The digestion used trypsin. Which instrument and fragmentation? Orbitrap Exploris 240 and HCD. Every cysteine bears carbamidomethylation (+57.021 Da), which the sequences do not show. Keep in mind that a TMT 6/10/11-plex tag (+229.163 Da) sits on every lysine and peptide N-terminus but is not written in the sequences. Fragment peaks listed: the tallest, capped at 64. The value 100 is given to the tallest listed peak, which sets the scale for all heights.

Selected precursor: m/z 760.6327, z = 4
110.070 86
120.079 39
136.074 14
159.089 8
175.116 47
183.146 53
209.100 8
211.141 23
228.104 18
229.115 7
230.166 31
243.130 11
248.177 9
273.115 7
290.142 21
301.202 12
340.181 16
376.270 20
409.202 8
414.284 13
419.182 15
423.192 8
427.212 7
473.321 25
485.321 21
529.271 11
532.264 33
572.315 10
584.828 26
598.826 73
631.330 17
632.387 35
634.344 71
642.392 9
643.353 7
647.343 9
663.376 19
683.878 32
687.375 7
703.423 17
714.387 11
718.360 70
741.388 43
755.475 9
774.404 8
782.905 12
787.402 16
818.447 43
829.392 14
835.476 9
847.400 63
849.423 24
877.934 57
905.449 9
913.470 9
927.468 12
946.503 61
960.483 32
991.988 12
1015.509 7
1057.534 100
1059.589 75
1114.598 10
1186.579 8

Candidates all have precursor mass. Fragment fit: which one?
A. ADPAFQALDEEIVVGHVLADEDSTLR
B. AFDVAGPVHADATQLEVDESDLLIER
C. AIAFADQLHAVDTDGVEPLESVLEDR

(C)

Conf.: 99%
Labelled peaks: 110.070 [imm. H]; 120.079 [imm. F]; 175.116 [y1]; 183.146 [PL-CO internal]; 209.100 [HA internal]; 211.141 [PL internal]; 229.115 [VE internal]; 230.166 [cleaved tag]; 243.130 [LE internal]; 273.115 [y2-NH3]; 290.142 [y2]; 301.202 [b1]; 340.181 [EPL internal]; 414.284 [b2]; 419.182 [y3]; 423.192 [HAVD internal]; 427.212 [PLES internal]; 485.321 [b3]; 529.271 [y9^2]; 532.264 [y4]; 598.826 [b9^2]; 631.330 [y5]; 632.387 [b4]; 634.344 [b10^2]; 683.878 [b11^2]; 703.423 [b5]; 718.360 [y6]; 741.388 [b12^2]; 782.905 [b13-H2O^2]; 818.447 [b6]; 829.392 [y7-H2O]; 847.400 [y7]; 849.423 [b14^2]; 877.934 [b15^2]; 927.468 [b16^2]; 946.503 [b7]; 960.483 [y8]; 991.988 [b17^2]; 1057.534 [y9]; 1059.589 [b8]; 1186.579 [y10]